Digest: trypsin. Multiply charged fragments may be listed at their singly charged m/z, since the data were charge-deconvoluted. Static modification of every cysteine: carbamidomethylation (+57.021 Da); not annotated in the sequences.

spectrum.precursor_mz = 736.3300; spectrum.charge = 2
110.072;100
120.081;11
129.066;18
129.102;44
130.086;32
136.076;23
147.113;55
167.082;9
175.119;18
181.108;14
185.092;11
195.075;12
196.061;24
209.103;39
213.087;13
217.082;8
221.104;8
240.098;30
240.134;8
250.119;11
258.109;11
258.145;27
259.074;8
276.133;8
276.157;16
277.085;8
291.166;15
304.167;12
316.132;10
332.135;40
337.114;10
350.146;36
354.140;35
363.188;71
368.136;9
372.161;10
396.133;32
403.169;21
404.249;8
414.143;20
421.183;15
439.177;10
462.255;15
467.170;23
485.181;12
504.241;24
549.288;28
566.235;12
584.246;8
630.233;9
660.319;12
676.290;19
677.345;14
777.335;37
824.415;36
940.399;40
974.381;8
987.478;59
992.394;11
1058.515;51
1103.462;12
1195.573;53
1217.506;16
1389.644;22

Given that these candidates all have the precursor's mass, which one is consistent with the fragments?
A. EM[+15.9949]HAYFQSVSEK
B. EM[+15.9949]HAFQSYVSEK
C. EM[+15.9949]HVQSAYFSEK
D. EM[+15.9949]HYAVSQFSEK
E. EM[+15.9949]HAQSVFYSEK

A, i.e. EM[+15.9949]HAYFQSVSEK. b and y ions matched in the spectrum: 13 for A, 10 for B, 7 for C, 8 for D and 9 for E.

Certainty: 99%
Explained peaks: 110.072 [immonium H], 363.188 [y3], 987.478 [y8], 147.113 [y1], 1195.573 [y10], 1058.515 [y9], 129.102 [y1-H2O], 209.103 [int(HA)], 824.415 [y7], 350.146 [b3-CH4SO], 130.086 [y1-NH3], 396.133 [b3-H2O], 549.288 [y5], 258.145 [y2-H2O], 467.170 [b4-H2O], 136.076 [immonium Y], 414.143 [b3], 276.157 [y2], 421.183 [b4-CH4SO], 462.255 [y4], 181.108 [int(HA-CO)], 677.345 [y6], 213.087 [b2-CH4SO], 660.319 [y6-NH3], 485.181 [b4], 120.081 [immonium F], 992.394 [b8-H2O], 630.233 [b5-H2O], 259.074 [b2-H2O], 584.246 [b5-CH4SO], 276.133 [int(FQ)], 277.085 [b2], 217.082 [int(SE)]